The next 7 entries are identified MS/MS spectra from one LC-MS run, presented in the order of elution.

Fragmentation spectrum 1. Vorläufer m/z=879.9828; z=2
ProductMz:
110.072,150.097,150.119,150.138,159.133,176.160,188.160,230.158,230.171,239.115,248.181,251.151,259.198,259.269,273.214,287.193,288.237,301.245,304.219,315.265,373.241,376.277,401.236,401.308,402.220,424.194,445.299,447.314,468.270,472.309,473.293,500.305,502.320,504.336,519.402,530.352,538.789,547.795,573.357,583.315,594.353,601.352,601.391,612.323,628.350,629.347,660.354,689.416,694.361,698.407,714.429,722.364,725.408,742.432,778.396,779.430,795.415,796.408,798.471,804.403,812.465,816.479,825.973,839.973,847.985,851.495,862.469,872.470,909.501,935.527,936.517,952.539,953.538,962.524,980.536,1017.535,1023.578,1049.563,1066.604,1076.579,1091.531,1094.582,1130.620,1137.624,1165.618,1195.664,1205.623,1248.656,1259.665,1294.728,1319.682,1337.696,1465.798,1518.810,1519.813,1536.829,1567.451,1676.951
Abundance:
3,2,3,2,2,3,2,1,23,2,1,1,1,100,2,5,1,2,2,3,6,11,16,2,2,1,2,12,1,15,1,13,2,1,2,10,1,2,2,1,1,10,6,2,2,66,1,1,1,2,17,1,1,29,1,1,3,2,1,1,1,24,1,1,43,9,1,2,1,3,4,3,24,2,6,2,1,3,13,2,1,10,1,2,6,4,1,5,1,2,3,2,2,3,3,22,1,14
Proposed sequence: [TMT6plex]-GNVEIHTNAM[Oxidation]AK[TMT6plex], probability 99%
Mods: a TMT 6/10/11-plex tag on the N-terminus, oxidation on M10 and a TMT 6/10/11-plex tag on K12
Chemical formula: C69[13C]8H129N19[15N]2O23S
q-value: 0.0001
Precursor neutral mass: 1757.951 Da
Residues whose order the peaks leave open: H6-T7
Interpreted peaks: b4 at 629.347 | prec-64^2 at 847.985 | b5 at 742.432 | y6-64 at 816.479 | y7-64 at 953.538 | cleaved tag at 230.171 | b2 at 401.236 | a3 at 472.309 | b3 at 500.305 | y2 at 447.314 | y1 at 376.277 | b8 at 1094.582 | a4 at 601.352 | y3-64 at 530.352 | b9 at 1165.618 | b7 at 980.536 | a2 at 373.241 | y4-64 at 601.391 | b1 at 287.193 | b10-64 at 1248.656 | y9-64 at 1195.664 | imm. H at 110.072 | a7 at 952.539 | b8-18 at 1076.579 | y7 at 1017.535 | y10-64 at 1294.728 | b8^2 at 547.795 | b7-18 at 962.524 | a9 at 1137.624 | b4-17 at 612.323 | y9 at 1259.665 | b9^2 at 583.315 | y3 at 594.353 | b5-17 at 725.408 | a1 at 259.198 | int HTNA at 424.194 | b8-18^2 at 538.789 | y8 at 1130.620 | b6-17 at 862.469 | y5 at 779.430

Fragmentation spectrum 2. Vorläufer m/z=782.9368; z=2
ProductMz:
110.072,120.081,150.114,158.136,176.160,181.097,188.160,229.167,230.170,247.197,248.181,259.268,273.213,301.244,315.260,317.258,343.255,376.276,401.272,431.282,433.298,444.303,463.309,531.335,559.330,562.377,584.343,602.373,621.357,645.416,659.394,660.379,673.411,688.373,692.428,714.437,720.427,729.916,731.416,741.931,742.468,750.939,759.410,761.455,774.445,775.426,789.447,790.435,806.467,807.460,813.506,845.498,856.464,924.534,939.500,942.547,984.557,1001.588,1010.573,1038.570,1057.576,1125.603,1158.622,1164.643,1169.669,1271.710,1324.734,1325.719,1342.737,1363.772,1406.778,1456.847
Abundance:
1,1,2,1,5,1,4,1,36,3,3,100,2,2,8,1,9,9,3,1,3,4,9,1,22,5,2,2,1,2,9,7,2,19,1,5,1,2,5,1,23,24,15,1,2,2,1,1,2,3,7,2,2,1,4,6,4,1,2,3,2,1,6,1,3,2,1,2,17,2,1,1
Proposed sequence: [TMT6plex]-LTDEAPM[Oxidation]VSK[TMT6plex], probability 99%
Mods: a TMT 6/10/11-plex tag on the N-terminus, oxidation on M7 and a TMT 6/10/11-plex tag on K10
Chemical formula: C62[13C]8H119N13[15N]2O22S
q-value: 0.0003
Precursor neutral mass: 1563.859 Da
Residues whose order the peaks leave open: none
Interpreted peaks: cleaved tag at 230.170 | prec-64^2 at 750.939 | y5-64 at 742.468 | b3 at 559.330 | b4 at 688.373 | b5 at 759.410 | y2 at 463.309 | y1 at 376.276 | b1 at 343.255 | a1 at 315.260 | a4 at 660.379 | y6-64 at 813.506 | y7-64 at 942.547 | y9-64 at 1158.622 | a5 at 731.416 | y3 at 562.377 | b7-64 at 939.500 | b2 at 444.303 | b8-64 at 1038.570 | b6 at 856.464 | y8-64 at 1057.576 | y4-64 at 645.416 | y5 at 806.467 | a3 at 531.335 | y5-17 at 789.447 | b9-64 at 1125.603

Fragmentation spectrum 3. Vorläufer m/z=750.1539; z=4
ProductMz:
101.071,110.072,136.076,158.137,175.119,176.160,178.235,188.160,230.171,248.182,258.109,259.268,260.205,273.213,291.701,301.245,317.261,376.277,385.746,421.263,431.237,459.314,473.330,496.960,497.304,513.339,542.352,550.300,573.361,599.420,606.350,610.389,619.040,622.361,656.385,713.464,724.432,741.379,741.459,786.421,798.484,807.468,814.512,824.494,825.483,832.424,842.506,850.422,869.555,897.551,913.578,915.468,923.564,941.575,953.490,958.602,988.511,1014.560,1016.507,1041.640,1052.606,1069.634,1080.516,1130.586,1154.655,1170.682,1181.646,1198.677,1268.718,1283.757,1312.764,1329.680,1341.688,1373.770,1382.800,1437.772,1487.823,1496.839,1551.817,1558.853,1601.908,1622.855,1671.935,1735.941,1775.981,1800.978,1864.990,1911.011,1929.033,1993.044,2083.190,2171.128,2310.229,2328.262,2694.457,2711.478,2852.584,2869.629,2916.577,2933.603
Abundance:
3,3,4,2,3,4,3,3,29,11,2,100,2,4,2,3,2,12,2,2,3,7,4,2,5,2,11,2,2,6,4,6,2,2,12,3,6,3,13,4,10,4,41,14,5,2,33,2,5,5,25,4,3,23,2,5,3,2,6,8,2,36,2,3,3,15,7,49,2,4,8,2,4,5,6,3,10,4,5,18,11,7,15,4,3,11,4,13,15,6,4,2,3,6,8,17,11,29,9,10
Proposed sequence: [TMT6plex]-RAGINTVQELANK[TMT6plex]TEEDM[Oxidation]M[Oxidation]K[TMT6plex], probability 99%
Mods: a TMT 6/10/11-plex tag on the N-terminus, a TMT 6/10/11-plex tag on K13, oxidation on M18, oxidation on M19 and a TMT 6/10/11-plex tag on K20
Chemical formula: C117[13C]12H220N31[15N]3O42S2
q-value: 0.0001
Precursor neutral mass: 2996.586 Da
Residues whose order the peaks leave open: R1-N5, K13-D17
Interpreted peaks: b9 at 1198.677 | a6 at 814.512 | b8 at 1069.634 | b6 at 842.506 | cleaved tag at 230.171 | a7 at 913.578 | b7 at 941.575 | a9 at 1170.682 | b6-18 at 824.494 | b5 at 741.459 | b10^2 at 656.385 | y1 at 376.277 | a8 at 1041.640 | b9-17 at 1181.646 | y2-64 at 459.314 | y10-64 at 1622.855 | b11 at 1382.800 | b17 at 2328.262 | b5-17 at 724.432 | y13-64 at 1993.044 | b4-17 at 610.389 | b6-17 at 825.483 | y9-64 at 1551.817 | b3-17 at 497.304 | y11-64 at 1735.941 | y3-64 at 606.350 | b12 at 1496.839 | a5 at 713.464 | y8-64 at 1437.772 | b7-18 at 923.564 | imm. Q at 101.071 | b8-17 at 1052.606 | int NK[TMT6plex]T at 573.361 | y5-64 at 850.422 | y7-64 at 1080.516

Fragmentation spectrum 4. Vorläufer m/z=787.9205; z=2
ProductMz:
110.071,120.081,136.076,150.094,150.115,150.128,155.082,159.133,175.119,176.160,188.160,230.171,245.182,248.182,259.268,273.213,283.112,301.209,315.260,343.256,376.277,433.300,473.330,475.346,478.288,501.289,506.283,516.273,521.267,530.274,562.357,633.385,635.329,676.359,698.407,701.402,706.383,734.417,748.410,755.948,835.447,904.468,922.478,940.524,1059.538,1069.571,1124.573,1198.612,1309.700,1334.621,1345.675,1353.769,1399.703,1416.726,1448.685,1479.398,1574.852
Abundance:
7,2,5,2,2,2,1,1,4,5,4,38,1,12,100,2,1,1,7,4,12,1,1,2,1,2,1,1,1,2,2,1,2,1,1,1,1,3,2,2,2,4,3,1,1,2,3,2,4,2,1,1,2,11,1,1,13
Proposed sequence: [TMT6plex]-FEELSSHLVER, probability 90%
Mods: a TMT 6/10/11-plex tag on the N-terminus
Chemical formula: C67[13C]4H112N17[15N]O22
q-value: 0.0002
Precursor neutral mass: 1573.826 Da
Residues whose order the peaks leave open: L8-E10
Interpreted peaks: cleaved tag at 230.171 | prec at 1574.852 | imm. H at 110.071 | y1 at 175.119 | b6-18 at 904.468 | b6 at 922.478 | b5 at 835.447 | b7^2 at 530.274 | b3 at 635.329 | y10 at 1198.612 | b4 at 748.410 | y9 at 1069.571 | imm. F at 120.081 | y8 at 940.524 | b2 at 506.283 | b7-18^2 at 521.267 | b7 at 1059.538 | a2 at 478.288

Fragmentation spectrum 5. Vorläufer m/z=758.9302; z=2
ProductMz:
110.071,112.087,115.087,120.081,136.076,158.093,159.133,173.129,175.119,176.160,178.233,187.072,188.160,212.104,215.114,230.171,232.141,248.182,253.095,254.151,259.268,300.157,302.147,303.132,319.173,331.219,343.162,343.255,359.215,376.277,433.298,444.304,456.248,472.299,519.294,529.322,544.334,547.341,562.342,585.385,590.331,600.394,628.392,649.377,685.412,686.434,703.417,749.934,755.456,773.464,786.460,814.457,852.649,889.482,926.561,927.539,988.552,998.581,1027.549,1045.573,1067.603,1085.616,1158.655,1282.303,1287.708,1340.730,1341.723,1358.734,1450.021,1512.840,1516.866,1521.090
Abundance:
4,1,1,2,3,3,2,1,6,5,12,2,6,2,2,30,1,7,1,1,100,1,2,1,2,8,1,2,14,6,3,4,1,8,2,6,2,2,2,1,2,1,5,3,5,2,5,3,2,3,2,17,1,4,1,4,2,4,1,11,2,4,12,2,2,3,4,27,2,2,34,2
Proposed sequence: [TMT6plex]-EIGVGEIASISGR, probability 99%
Mods: a TMT 6/10/11-plex tag on the N-terminus
Chemical formula: C62[13C]4H114N17[15N]O22
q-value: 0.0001
Precursor neutral mass: 1515.846 Da
Residues whose order the peaks leave open: none
Interpreted peaks: prec at 1516.866 | cleaved tag at 230.171 | b6 at 814.457 | b1 at 359.215 | y12 at 1158.655 | y11 at 1045.573 | a1 at 331.219 | b2 at 472.299 | b3 at 529.322 | y1 at 175.119 | b5 at 685.412 | y7 at 703.417 | b4 at 628.392 | b8 at 998.581 | b9 at 1085.616 | a2 at 444.304 | b7 at 927.539 | y9 at 889.482 | y1-17 at 158.093 | prec-18^2 at 749.934 | a6 at 786.460 | b9-18 at 1067.603 | y5 at 519.294 | y10 at 988.552 | y2-17 at 215.114 | y3-17 at 302.147 | y6 at 590.331 | y3 at 319.173 | y11-18 at 1027.549 | int GEI at 300.157 | y2 at 232.141 | a4 at 600.394 | imm. R-17 at 112.087 | int GVGE at 343.162

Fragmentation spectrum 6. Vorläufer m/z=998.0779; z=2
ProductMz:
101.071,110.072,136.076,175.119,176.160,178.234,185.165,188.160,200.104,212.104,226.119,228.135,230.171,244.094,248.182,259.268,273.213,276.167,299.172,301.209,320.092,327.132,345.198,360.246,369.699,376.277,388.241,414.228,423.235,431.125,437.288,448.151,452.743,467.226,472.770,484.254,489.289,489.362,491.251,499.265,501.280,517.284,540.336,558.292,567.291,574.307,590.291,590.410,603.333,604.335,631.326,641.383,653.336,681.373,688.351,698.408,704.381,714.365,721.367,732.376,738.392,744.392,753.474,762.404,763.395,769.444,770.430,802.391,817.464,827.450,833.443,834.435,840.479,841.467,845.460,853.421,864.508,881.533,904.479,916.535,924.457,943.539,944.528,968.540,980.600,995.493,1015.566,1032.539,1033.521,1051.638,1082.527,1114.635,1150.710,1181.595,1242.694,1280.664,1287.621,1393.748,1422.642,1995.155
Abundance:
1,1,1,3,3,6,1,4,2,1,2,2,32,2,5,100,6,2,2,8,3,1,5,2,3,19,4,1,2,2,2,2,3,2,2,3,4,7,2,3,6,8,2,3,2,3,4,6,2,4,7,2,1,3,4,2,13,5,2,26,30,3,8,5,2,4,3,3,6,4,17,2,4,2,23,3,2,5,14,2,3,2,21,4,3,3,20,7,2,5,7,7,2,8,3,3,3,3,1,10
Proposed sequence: [TMT6plex]-ASEGGTIVAVQYTIK[TMT6plex], probability 99%
Mods: a TMT 6/10/11-plex tag on the N-terminus and a TMT 6/10/11-plex tag on K15
Chemical formula: C84[13C]8H153N19[15N]2O27
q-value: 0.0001
Precursor neutral mass: 1994.141 Da
Residues whose order the peaks leave open: none
Interpreted peaks: cleaved tag at 230.171 | b6 at 732.376 | b7 at 845.460 | b8 at 944.528 | b9 at 1015.566 | y1 at 376.277 | a6 at 704.381 | prec at 1995.155 | b1 at 301.209 | b3 at 517.284 | y4 at 753.474 | b10 at 1114.635 | y2 at 489.362 | b5 at 631.326 | y3 at 590.410 | a1 at 273.213 | a7 at 817.464 | y7 at 1051.638 | y5 at 881.533 | b6-18 at 714.365 | b2 at 388.241 | b7-18 at 827.450 | a3 at 489.289 | b4 at 574.307 | y6 at 980.600 | b11 at 1242.694 | y5-17 at 864.508 | a2 at 360.246 | a5 at 603.333 | a8 at 916.535 | int AVQ at 299.172 | y8 at 1150.710 | int EGG at 244.094 | imm. Q at 101.071 | imm. Y at 136.076

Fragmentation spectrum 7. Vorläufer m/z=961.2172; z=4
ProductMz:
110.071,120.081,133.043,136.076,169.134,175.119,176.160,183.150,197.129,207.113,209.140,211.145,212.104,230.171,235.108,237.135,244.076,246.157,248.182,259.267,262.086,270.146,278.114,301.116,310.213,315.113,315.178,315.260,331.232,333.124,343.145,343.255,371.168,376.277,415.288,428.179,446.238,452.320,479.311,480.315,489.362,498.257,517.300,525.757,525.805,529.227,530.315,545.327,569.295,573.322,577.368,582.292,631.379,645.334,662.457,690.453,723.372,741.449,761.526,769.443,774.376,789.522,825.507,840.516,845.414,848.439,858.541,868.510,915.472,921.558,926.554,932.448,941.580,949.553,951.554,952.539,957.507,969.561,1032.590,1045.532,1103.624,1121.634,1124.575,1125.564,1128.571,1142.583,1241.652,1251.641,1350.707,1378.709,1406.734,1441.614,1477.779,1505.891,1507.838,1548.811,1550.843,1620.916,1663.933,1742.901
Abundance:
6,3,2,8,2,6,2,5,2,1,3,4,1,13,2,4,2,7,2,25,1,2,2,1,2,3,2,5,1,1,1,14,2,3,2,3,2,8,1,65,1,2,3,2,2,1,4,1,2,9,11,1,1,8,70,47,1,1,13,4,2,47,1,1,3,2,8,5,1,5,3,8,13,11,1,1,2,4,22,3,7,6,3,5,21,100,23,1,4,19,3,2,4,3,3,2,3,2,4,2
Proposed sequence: [TMT6plex]-LHPLVC[Carbamidomethyl]TAYNADFDGDQM[Oxidation]AVHVPLSAEAQAEAR, probability 99%
Mods: a TMT 6/10/11-plex tag on the N-terminus, carbamidomethylation on C6 and oxidation on M18
Chemical formula: C163[13C]4H258N45[15N]O54S2
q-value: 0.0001
Precursor neutral mass: 3840.840 Da
Residues whose order the peaks leave open: Y9-M18, A28-Q29, A30-E31
Interpreted peaks: y11 at 1142.583 | a4 at 662.457 | b2 at 480.315 | b5 at 789.522 | b4 at 690.453 | y12 at 1241.652 | b7-18 at 1032.590 | y13 at 1378.709 | b1 at 343.255 | cleaved tag at 230.171 | a5 at 761.526 | b3 at 577.368 | b6 at 949.553 | y6 at 645.334 | y9 at 932.448 | imm. Y at 136.076 | a2 at 452.320 | b8-18 at 1103.624 | y2 at 246.157 | b8 at 1121.634 | imm. H at 110.071 | y1 at 175.119 | int PL-28 at 183.150 | a6 at 921.558 | a1 at 315.260 | y11-17 at 1125.564 | y14 at 1477.779 | int PL at 211.145 | int VH at 237.135 | int VH-28 at 209.140 | y11-18 at 1124.575 | y10 at 1045.532 | int C[Carbamidomethyl]TA-18 at 315.113 | y8 at 845.414 | imm. F at 120.081 | int VP at 197.129 | y7 at 774.376 | int PLV at 310.213 | int VP-28 at 169.134 | y15 at 1548.811 | int YN at 278.114 | int AY at 235.108 | int C[Carbamidomethyl]T-18 at 244.076 | int PLSAE at 498.257 | b7^2 at 525.805 | imm. C(cam) at 133.043 | int PLSAEA at 569.295 | y4 at 446.238 | int C[Carbamidomethyl]TA at 333.124 | int NAD at 301.116 | int C[Carbamidomethyl]T at 262.086 | int AY-28 at 207.113

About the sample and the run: The biological source of the sample is Bacillus subtilis PY79. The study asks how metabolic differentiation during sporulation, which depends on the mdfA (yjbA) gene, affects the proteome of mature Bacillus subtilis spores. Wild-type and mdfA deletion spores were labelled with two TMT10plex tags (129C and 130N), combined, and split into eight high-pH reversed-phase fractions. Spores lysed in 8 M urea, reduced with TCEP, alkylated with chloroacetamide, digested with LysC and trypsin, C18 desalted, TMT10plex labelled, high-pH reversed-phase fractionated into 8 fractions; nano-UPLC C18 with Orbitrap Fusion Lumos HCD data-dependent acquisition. Sample details: strain: PY79; material: mature spores; extract: high pH reversed-phase peptide fraction; fraction: 4. The peptides come from proteins digested with trypsin.